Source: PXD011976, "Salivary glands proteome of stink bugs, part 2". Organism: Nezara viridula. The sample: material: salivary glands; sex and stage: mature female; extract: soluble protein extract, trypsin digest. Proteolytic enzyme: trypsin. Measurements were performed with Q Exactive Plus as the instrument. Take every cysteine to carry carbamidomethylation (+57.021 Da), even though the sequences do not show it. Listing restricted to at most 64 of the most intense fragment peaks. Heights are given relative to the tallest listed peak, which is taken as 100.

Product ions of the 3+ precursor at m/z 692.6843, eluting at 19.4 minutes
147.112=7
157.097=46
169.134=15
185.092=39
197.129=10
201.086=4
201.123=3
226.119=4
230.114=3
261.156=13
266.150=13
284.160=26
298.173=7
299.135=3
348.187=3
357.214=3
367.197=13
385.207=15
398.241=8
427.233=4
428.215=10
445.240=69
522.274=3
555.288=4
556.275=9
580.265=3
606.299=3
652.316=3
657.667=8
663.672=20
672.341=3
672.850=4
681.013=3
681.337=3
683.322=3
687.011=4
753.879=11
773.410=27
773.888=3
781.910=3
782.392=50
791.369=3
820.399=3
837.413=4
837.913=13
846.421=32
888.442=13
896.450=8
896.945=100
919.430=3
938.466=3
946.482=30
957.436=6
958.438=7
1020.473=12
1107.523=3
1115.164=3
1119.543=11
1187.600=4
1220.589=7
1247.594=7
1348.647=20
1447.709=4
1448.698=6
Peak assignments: 147.112 is y1; 261.156 is y2; 348.187 is y3; 445.240 is y4; 773.410 is y7; 888.442 is y8; 1187.600 is y11; 753.879 is y13++; 782.392 is y14++; 846.421 is y15++; 896.945 is y16++; 946.482 is y17++; 663.672 is y18+++; 185.092 is b2; 284.160 is b3; 385.207 is b4; 652.316 is b12++; 427.233 is y4-H2O; 428.215 is y4-NH3; 555.288 is y5-H2O; 556.275 is y5-NH3; 837.413 is y15-H2O++; 837.913 is y15-NH3++; 266.150 is b3-H2O; 367.197 is b4-H2O; 157.097 is a2; 357.214 is a4; 687.011 is parent-NH3+++; 169.134 is int(PV-CO); 197.129 is int(PV); 201.123 is int(VT); 226.119 is int(QP); 230.114 is int(TQ); 298.173 is int(PVT); 299.135 is int(PSN)
Likeliest peptide: SPVTQGYRPTTN[Deamidated]SIQPSNK
Confidence in the match: 99%
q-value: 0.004 | Species: Nezara viridula | Measured neutral mass: 2075.031 Da | Residues whose order the peaks leave open: Y7-R8, P9-T11, S13-Q15